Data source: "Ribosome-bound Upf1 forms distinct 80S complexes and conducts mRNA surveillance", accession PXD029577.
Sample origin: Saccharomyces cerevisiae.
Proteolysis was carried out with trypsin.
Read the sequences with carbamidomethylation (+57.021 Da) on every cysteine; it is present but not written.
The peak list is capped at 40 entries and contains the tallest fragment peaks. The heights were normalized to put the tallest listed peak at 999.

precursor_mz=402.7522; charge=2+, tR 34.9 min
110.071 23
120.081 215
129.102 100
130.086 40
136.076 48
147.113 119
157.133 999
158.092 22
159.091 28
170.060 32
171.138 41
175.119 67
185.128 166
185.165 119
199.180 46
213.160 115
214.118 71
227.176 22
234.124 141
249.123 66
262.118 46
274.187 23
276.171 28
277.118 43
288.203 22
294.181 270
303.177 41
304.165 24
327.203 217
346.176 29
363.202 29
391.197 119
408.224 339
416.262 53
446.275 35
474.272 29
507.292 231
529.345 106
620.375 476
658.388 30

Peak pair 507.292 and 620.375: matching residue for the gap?
The gap amounts to 113.083; the matching residue is leucine or isoleucine (L/I) at residue mass 113.084.

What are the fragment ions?
157.133  a2
620.375  y5
408.224  y3
294.181  y2
507.292  y4
327.203  int. LVN
120.081  immonium F
185.128  b2
234.124  int. NF-28
185.165  int. LV-28
147.113  y1
391.197  y3-17
213.160  int. LV
129.102  y1-18
214.118  int. VN
262.118  int. NF
199.180  int. IL-28
130.086  y1-17
658.388  b6
474.272  int. LVNF
276.171  y2-18
227.176  int. IL

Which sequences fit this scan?
AILVNFK
Certainty: 99%

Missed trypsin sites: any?
Missed sites: 0.

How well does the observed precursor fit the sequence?
We calculate m/z 402.7525, so the error is -0.8 ppm.